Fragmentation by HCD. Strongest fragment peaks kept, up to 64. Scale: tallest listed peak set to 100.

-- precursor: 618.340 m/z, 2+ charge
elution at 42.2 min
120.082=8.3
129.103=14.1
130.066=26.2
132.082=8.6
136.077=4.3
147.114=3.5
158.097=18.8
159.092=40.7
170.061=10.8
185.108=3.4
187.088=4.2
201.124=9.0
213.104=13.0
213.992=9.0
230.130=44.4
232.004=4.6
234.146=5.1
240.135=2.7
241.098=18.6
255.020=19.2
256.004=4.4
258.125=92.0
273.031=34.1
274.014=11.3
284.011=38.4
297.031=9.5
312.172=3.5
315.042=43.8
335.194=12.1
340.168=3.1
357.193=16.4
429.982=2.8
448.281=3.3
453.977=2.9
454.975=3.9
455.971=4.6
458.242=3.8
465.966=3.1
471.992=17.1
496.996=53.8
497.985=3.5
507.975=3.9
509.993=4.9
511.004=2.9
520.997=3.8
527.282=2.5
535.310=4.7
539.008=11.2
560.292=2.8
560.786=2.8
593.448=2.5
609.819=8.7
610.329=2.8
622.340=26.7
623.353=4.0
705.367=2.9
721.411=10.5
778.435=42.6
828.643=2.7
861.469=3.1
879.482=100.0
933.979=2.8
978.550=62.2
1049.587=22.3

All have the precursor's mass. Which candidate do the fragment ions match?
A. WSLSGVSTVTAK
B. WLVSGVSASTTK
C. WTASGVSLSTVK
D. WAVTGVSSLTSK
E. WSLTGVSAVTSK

It's D: WAVTGVSSLTSK.

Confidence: firm, 99%
Explained peaks: {"y1-H2O": 129.103, "y1": 147.114, "immonium W": 159.092, "int VT": 201.124, "a2": 230.130, "y2": 234.146, "b2": 258.125, "y3": 335.194, "b3": 357.193, "y4": 448.281, "b4": 458.242, "y5": 535.310, "parent-NH3++": 609.819, "y6": 622.340, "y7": 721.411, "y8": 778.435, "y9-H2O": 861.469, "y9": 879.482, "y10": 978.550, "y11": 1049.587}